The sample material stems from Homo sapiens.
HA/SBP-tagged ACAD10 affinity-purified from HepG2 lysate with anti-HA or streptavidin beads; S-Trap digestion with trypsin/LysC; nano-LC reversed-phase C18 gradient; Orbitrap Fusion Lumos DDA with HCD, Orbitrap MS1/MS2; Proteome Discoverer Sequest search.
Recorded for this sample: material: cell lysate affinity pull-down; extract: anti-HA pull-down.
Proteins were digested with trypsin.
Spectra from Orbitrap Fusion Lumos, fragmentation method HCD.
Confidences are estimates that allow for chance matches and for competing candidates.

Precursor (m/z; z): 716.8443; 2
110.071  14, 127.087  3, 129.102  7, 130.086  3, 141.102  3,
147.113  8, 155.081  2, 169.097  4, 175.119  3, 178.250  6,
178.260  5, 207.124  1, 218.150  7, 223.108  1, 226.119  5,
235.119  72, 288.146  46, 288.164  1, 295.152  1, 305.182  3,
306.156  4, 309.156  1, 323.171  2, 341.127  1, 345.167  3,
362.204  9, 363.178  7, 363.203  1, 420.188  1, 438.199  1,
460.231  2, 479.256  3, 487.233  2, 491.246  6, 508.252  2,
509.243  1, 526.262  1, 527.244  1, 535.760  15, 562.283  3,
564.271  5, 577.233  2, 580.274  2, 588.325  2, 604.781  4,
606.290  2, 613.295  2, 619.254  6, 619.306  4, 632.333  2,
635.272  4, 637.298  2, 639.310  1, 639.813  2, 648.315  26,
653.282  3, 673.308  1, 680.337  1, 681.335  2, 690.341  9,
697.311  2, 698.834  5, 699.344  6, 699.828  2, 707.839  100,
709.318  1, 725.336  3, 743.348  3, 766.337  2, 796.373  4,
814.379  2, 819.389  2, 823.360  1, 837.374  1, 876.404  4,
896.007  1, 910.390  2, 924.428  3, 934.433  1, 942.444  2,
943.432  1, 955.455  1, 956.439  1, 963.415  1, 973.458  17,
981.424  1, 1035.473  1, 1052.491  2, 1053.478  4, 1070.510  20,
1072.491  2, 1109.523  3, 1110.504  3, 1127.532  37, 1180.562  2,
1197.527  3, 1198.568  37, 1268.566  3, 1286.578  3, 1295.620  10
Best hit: HPAGPPGEAQEGSAK (prob. 99%)
Modified residues: none
Mass error: -0.1 ppm
Bonds covered: 14 of 14
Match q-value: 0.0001
Protein match: LLGL scribble cell polarity complex component 2 (LLGL2, Q6P1M3)
Location: 668-682
Fragment assignments:
y(1) +K	147.113
y(2) +A	218.150
y(3) +S	305.182
y(4) +G	362.204
y(5) +E	491.246
y(6) +Q	619.306
y(7) +A	690.341
y(8) +E	819.389
y(9) +G	876.404
y(10) +P	973.458
y(10)²⁺	487.233
y(11) +P	1070.510
y(11)²⁺	535.760
y(12) +G	1127.532
y(12)²⁺	564.271
y(13) +A	1198.568
y(14) +P	1295.620
y(14)²⁺	648.315
b(2) +HP	235.119
b(3) +A	306.156
b(4) +G	363.178
b(5) +P	460.231
b(8) +PGE	743.348
b(9) +A	814.379
b(10) +Q	942.444
b(14)	1286.578
y(1)-H2O	129.102
y(1)-NH3	130.086
y(10)-H2O	955.455
y(10)-NH3	956.439
y(12)-H2O	1109.523
y(13)-H2O	1180.562
y(14)-H2O²⁺	639.310
b(3)-H2O	288.146
b(4)-H2O	345.167
b(8)-H2O	725.336
b(9)-H2O	796.373
b(10)-H2O	924.428
b(11)-H2O	1053.478
b(11)-H2O²⁺	527.244
b(12)-H2O	1110.504
b(13)-H2O	1197.527
b(14)-H2O	1268.566
a(2)	207.124
p-H2O²⁺	707.839
internal-GP-CO	127.087
internal-PA-CO	141.102
internal-GP	155.081
internal-PA	169.097
internal-PAG	226.119
internal-GPPG	309.156
internal-PAGP	323.171
internal-PPGEAQ	580.274
imm. H	110.071
y(14)-H2O²⁺ iso1	639.813